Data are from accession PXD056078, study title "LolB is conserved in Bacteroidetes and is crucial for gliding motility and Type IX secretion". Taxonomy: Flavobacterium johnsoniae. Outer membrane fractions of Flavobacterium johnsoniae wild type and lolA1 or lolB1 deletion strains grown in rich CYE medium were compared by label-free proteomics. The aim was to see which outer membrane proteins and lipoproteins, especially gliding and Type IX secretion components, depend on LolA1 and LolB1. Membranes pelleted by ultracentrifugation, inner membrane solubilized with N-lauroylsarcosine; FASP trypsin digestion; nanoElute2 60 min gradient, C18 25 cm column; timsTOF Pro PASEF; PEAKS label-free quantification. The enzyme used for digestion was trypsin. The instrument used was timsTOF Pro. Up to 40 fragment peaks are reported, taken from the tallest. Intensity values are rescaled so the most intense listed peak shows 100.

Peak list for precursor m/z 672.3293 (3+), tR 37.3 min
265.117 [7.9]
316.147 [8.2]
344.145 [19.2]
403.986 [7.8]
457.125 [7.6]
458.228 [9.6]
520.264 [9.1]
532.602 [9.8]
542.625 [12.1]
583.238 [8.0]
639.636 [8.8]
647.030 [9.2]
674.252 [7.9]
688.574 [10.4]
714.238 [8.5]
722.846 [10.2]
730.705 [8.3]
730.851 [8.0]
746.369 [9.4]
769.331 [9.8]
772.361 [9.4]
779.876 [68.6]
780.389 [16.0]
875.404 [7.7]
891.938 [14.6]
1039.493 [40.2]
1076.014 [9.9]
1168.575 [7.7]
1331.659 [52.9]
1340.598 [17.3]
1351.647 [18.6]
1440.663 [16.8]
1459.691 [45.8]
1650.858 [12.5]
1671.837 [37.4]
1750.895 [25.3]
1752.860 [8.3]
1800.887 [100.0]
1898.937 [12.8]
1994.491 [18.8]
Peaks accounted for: 1800.887 is y14+, 779.876 is y12++, 1459.691 is y11+, 1039.493 is y8+, 1671.837 is y13+, 344.145 is b3+, 891.938 is y14-H2O++, 316.147 is a3+
Proposed peptides:
- DVEIVEYKPEYQEAFR (confidence 90%)
PTMs: none | Mass error: -1.1 ppm | Share of listed intensity explained: 46% | Cleavages seen: 5 of 15 | Organism: Flavobacterium johnsoniae | Residues whose order the peaks leave open: D1-V2, E6-K8, P9-R16